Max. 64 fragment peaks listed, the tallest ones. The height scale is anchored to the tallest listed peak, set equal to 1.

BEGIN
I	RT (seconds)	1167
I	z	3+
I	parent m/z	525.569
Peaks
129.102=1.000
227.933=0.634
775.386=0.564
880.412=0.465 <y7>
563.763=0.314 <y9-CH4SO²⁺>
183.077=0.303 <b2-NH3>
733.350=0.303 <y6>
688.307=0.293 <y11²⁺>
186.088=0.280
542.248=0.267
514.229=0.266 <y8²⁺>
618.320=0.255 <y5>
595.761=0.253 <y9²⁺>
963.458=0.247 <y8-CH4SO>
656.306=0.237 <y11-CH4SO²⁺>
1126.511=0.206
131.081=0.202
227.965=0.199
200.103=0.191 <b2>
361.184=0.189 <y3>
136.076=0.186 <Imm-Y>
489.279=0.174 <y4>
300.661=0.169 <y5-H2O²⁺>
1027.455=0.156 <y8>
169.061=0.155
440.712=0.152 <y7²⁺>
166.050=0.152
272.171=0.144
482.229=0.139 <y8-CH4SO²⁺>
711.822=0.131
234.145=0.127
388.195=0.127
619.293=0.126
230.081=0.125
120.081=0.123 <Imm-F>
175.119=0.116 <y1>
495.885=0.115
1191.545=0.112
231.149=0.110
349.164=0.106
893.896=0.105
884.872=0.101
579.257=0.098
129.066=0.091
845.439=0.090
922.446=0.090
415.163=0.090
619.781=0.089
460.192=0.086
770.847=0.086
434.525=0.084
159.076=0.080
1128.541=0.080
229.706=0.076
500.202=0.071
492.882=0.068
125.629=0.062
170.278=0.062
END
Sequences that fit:
1) AQGQYM[+15.9949]FDEKGER (prob. 99%)
Mods: oxidation on M6
Calculated mass: 1573.6831 Da
Matched intensity: 41%
Cleavages seen: 9 of 12
Protein match: Ethanolamine-phosphate phospho-lyase (Etnppl, Q8BWU8)
Position in protein: 36-48
Species: Mus musculus

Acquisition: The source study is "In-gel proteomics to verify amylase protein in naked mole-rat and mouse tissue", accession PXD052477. Species listed for the study: Mus musculus and Heterocephalus glaber. Recorded for this sample: extract: in-gel tryptic digest. The proteins were cleaved with trypsin. Precursors were fragmented using HCD; instrument: Orbitrap Exploris 480.